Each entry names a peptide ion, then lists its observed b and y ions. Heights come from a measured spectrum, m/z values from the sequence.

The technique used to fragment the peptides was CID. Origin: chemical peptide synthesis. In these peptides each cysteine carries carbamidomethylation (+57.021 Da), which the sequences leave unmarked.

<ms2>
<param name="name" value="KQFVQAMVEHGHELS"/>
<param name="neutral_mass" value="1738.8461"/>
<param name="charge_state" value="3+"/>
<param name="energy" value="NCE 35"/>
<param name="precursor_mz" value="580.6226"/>
<mass_to_charge>761.367 806.383 696.846 742.354 519.737 817.909 702.393 833.434 808.358 679.316 907.427 503.298 219.134 542.257 555.256 599.805 454.217 466.755 932.502 417.221 404.229 404.683 1061.545 668.819 485.235 340.162 619.285 243.121 631.356 1109.504 1038.467 628.316 348.177 257.161 351.700 316.182 1237.563 1336.631 1255.625 271.632 1198.604 252.152</mass_to_charge>
<int>1.000 0.592 0.304 0.245 0.208 0.149 0.070 0.069 0.062 0.062 0.059 0.056 0.055 0.054 0.048 0.041 0.039 0.035 0.034 0.033 0.028 0.028 0.027 0.026 0.023 0.023 0.023 0.022 0.021 0.019 0.018 0.017 0.016 0.016 0.013 0.007 0.006 0.006 0.003 0.002 0.001 0.001</int>
<annotation>"b13++" "y14++" "b12++" "y13++" "y9++" "b14++" "b6" "b7" "y7" "y6" "y8" "b4" "y2" "y5" "y10++" "b10++" "y8++" "b8++" "b8" "b7++" "b3" "y7++" "b9" "y12++" "y4" "y6++" "y11++" "y4++" "b5" "y10" "y9" "b11++" "y3" "b2" "b6++" "b5++" "y11" "y12" "b11" "y5++" "b10" "b4++"</annotation>
</ms2>

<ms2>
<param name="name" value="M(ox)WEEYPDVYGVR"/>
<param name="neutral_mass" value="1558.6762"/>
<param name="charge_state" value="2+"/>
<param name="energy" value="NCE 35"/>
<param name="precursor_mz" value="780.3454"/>
<mass_to_charge>805.420 968.484 755.271 1097.526 1226.569 592.207 463.165 494.272 334.122 593.341 1066.419 1229.482 331.209 1385.572 708.367 967.350 1412.648 1286.503 852.323 706.828 484.745 274.187 403.214 549.267</mass_to_charge>
<int>1.000 0.427 0.323 0.313 0.235 0.190 0.160 0.148 0.147 0.116 0.078 0.053 0.052 0.030 0.027 0.016 0.011 0.010 0.010 0.010 0.008 0.006 0.003 0.001</int>
<annotation>"y7" "y8" "b5" "y9" "y10" "b4" "b3" "y4" "b2" "y5" "b8" "b9" "y3" "b11" "y6" "b7" "y11" "b10" "b6" "y11++" "y8++" "y2" "y7++" "y9++"</annotation>
</ms2>

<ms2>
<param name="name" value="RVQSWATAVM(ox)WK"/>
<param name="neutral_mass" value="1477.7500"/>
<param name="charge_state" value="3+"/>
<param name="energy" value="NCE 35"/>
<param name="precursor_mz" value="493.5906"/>
<mass_to_charge>579.296 376.194 364.696 751.381 415.219 657.347 329.177 450.738 728.384 650.333 471.267 480.228 411.713 384.235 822.418 333.192 573.790 666.830 829.432 290.152 325.670 900.469 256.177 548.268 612.298 500.272 147.113 504.752 192.621 236.137 167.100 1146.572 1008.497</mass_to_charge>
<int>1.000 0.526 0.500 0.454 0.433 0.389 0.353 0.351 0.346 0.336 0.268 0.244 0.214 0.183 0.168 0.141 0.126 0.119 0.068 0.066 0.065 0.040 0.032 0.031 0.027 0.022 0.022 0.015 0.009 0.009 0.003 0.001 0.001</int>
<annotation>"y4" "y6++" "b6++" "y6" "b7++" "b5" "b5++" "b8++" "b6" "y5" "b4" "y3" "y7++" "b3" "y7" "y2" "b10++" "b11++" "b7" "y4++" "y5++" "b8" "b2" "y9++" "y10++" "b9++" "y1" "y8++" "b3++" "b4++" "y2++" "b10" "y8"</annotation>
</ms2>

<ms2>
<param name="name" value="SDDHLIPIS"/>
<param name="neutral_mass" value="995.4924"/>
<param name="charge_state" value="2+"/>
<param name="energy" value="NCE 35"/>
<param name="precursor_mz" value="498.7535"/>
<mass_to_charge>681.320 316.187 446.232 891.457 389.690 778.373 568.236 219.134 429.271 318.093 794.441 455.152 455.237 679.414 542.355 228.080 340.211 397.724</mass_to_charge>
<int>1.000 0.692 0.579 0.206 0.068 0.034 0.009 0.008 0.005 0.004 0.002 0.002 0.002 0.001 0.001 0.001 0.001 0.001</int>
<annotation>"b6" "y3" "b8++" "b8" "b7++" "b7" "b5" "y2" "y4" "b3" "y7" "b4" "y8++" "y6" "y5" "b4++" "y6++" "y7++"</annotation>
</ms2>

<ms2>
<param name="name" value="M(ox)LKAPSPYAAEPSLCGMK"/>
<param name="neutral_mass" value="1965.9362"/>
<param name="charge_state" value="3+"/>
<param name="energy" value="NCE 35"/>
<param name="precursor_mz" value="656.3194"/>
<mass_to_charge>588.292 792.374 523.771 705.823 488.252 396.691 644.344 910.458 910.923 921.417 532.249 613.781 992.454 557.312 496.731 608.289 495.205 1175.577 975.497 904.460 371.202 754.350 695.321 1063.491 741.396 461.212 261.127 845.402 460.259 452.733 348.164 278.153 335.175 1046.534 662.307 736.876 389.222 279.159 304.648 248.106 1226.554</mass_to_charge>
<int>1.000 0.963 0.498 0.404 0.351 0.289 0.221 0.147 0.147 0.132 0.111 0.087 0.075 0.071 0.070 0.066 0.066 0.063 0.062 0.056 0.051 0.047 0.046 0.045 0.042 0.042 0.041 0.040 0.040 0.038 0.038 0.029 0.025 0.025 0.025 0.024 0.018 0.016 0.011 0.004 0.003</int>
<annotation>"b11++" "y7" "b10++" "y13++" "b9++" "y7++" "b6" "y17++" "b17++" "y8" "y10++" "y11++" "y9" "b5" "y9++" "y5" "y4" "b11" "b9" "b8" "b7++" "y14++" "y6" "y10" "b7" "y8++" "b2" "b16++" "b4" "b8++" "y6++" "y2" "y3" "b10" "y12++" "b14++" "b3" "b5++" "y5++" "y4++" "y11"</annotation>
</ms2>

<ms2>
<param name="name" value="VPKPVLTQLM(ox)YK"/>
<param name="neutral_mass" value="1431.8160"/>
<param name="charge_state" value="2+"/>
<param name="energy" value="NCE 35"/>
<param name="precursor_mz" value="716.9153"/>
<mass_to_charge>618.855 1108.607 667.381 698.354 325.223 570.296 799.402 1236.702 554.807 634.429 912.486 457.212 976.619 735.476 521.345 1286.718 368.242 1011.554 863.535 1123.654 488.813 422.276 310.176 400.205 562.331 432.271 506.281 1333.755</mass_to_charge>
<int>1.000 0.960 0.373 0.292 0.241 0.145 0.110 0.096 0.084 0.074 0.071 0.064 0.047 0.045 0.044 0.043 0.038 0.036 0.033 0.030 0.027 0.027 0.024 0.017 0.012 0.011 0.011 0.007</int>
<annotation>"y10++" "y9" "y11++" "y5" "b3" "y4" "y6" "y10" "y9++" "b6" "y7" "y3" "b9" "b7" "b5" "b11" "b7++" "y8" "b8" "b10" "b9++" "b4" "y2" "y6++" "b10++" "b8++" "y8++" "y11"</annotation>
</ms2>

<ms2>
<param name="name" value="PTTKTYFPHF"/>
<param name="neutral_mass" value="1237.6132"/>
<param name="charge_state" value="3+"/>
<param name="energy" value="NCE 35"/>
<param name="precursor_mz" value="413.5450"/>
<mass_to_charge>571.287 537.274 400.198 520.764 166.086 428.250 547.266 406.192 710.330 303.145 346.684 199.108 355.668 811.377 265.153 300.155 470.240 468.745 529.298 214.629 274.137 839.430 692.361 200.603 420.219 939.472 936.483 152.076</mass_to_charge>
<int>1.000 0.701 0.416 0.382 0.256 0.247 0.235 0.156 0.140 0.133 0.106 0.088 0.087 0.071 0.068 0.056 0.048 0.048 0.045 0.023 0.021 0.021 0.017 0.017 0.011 0.009 0.007 0.002</int>
<annotation>"y9++" "b9++" "y3" "y8++" "y1" "b4" "y4" "y6++" "y5" "y2" "b6++" "b2" "y5++" "y6" "b5++" "b3" "y7++" "b8++" "b5" "b4++" "y4++" "b7" "b6" "y3++" "b7++" "y7" "b8" "y2++"</annotation>
</ms2>

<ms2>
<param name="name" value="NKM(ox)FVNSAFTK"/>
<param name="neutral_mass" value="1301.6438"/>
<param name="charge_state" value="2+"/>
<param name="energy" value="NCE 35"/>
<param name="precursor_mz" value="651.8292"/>
<mass_to_charge>1060.513 913.478 594.808 667.341 766.409 243.145 636.317 553.298 395.229 1055.498 390.181 1156.546 537.249 908.429 248.160 466.266 750.360 578.776 837.392 530.760 528.253 457.243 419.200 454.718 383.708 1188.608 277.153</mass_to_charge>
<int>1.000 0.884 0.396 0.355 0.300 0.216 0.169 0.160 0.139 0.126 0.118 0.110 0.094 0.091 0.082 0.072 0.053 0.035 0.031 0.029 0.012 0.011 0.010 0.004 0.001 0.001 0.001</int>
<annotation>"y9" "y8" "y10++" "y6" "y7" "b2" "b5" "y5" "y3" "b9" "b3" "b10" "b4" "b8" "y2" "y4" "b6" "b10++" "b7" "y9++" "b9++" "y8++" "b7++" "b8++" "y7++" "y10" "y5++"</annotation>
</ms2>